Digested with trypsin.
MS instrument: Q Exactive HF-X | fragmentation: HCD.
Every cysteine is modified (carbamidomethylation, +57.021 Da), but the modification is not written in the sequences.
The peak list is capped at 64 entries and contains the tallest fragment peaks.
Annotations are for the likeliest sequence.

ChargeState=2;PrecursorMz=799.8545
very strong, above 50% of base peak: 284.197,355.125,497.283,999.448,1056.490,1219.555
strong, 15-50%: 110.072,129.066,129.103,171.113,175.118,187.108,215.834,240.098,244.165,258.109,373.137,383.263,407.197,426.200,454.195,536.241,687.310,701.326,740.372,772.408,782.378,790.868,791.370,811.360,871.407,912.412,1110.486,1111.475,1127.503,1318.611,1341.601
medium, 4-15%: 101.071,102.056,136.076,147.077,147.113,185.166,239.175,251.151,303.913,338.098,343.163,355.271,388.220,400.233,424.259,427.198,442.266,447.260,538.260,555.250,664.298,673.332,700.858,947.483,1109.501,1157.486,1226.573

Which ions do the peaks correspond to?
101.07,immonium Q
102.06,a1
129.10,y1-18
147.11,y1
240.10,b2-18
258.11,b2
343.16,QDV internal
355.13,b3-18
373.14,b3
407.20,y3
454.20,b4-18
536.24,y4
555.25,y9-18^2
664.30,y5
811.36,y6
912.41,y7
999.45,y8
1109.50,y9-18
1110.49,y9-17
1127.50,y9
1226.57,y10
1341.60,y11

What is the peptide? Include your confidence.
* EQDVQSTFQEMEK: very strong, 99%

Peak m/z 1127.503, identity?
The peak at m/z 1127.503 belongs to y9, i.e. the last 9 residues (QSTFQEMEK), charge 1+.

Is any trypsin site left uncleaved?
There are none.

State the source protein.
3-oxoacyl-[acyl-carrier-protein] reductase (Cbr4, Q91VT4), residues 60 to 72.